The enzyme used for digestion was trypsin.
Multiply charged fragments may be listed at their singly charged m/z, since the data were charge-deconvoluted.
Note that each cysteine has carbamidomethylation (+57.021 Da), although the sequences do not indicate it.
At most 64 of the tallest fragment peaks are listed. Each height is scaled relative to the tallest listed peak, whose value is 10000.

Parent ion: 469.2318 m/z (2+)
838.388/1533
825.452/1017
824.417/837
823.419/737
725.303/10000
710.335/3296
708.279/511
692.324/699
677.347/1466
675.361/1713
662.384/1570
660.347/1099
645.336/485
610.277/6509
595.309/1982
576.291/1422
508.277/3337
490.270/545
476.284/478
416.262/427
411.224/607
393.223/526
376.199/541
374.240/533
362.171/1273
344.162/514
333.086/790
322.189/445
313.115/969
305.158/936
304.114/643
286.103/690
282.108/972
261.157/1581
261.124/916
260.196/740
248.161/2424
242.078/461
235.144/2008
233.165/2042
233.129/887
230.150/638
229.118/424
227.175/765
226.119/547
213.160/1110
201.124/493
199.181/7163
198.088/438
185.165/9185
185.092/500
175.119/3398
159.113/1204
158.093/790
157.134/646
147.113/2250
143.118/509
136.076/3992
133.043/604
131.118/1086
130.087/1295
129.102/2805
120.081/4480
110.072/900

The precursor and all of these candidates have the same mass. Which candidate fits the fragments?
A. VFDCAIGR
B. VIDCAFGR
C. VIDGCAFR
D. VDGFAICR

Option: C; peptide: VIDGCAFR. b and y ion matches: 5 for A, 5 for B, 7 for C and 2 for D.

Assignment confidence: 0.99
Peak annotations: 175.119 (y1); 322.189 (y2); 393.223 (y3); 610.277 (y5); 725.303 (y6); 838.388 (y7); 213.160 (b2); 158.093 (y1-NH3); 305.158 (y2-NH3); 376.199 (y3-NH3); 708.279 (y6-NH3); 185.165 (a2); 333.086 (int. DGC); 120.081 (Imm-F); 133.043 (Imm-C(cam))